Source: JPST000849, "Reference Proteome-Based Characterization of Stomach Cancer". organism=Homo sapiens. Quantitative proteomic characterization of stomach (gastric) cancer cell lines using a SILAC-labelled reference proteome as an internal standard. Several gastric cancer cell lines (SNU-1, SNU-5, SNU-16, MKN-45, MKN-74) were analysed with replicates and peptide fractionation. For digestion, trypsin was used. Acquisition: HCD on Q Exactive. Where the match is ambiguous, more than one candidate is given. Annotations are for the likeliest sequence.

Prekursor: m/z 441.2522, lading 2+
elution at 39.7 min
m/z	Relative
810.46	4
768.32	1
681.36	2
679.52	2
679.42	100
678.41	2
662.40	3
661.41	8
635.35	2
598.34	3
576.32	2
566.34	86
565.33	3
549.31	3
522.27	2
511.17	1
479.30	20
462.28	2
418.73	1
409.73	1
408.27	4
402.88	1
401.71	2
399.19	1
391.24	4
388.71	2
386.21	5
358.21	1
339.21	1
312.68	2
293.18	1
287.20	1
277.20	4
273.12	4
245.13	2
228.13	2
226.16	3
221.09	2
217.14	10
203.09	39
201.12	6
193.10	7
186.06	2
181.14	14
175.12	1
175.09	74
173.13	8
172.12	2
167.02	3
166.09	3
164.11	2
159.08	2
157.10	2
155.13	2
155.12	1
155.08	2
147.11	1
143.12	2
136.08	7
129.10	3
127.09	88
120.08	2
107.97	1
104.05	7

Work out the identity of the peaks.
104.05 imm M
159.08 internal SA
164.11 y1-17
173.13 internal LS-28
175.09 a2
181.14 y1
201.12 internal LS
203.09 b2
228.13 internal NI
273.12 internal SAN
277.20 y2-17
386.21 internal LSAN
391.24 y3-17
408.27 y3
462.28 y4-17
479.30 y4
549.31 y5-17
566.34 y5
661.41 y6-18
679.42 y6
810.46 y7

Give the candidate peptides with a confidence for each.
AMLSANIR[+6.0201], probability 0.99

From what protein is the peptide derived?
Clathrin heavy chain 2 (CLTCL1, P53675), residues 669 to 676 (shared; other genes: 1).

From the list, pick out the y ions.
y1, y3, y4, y5, y6 and y7.

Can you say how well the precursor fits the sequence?
Theory gives m/z 441.2521; the error is then +0.3 ppm.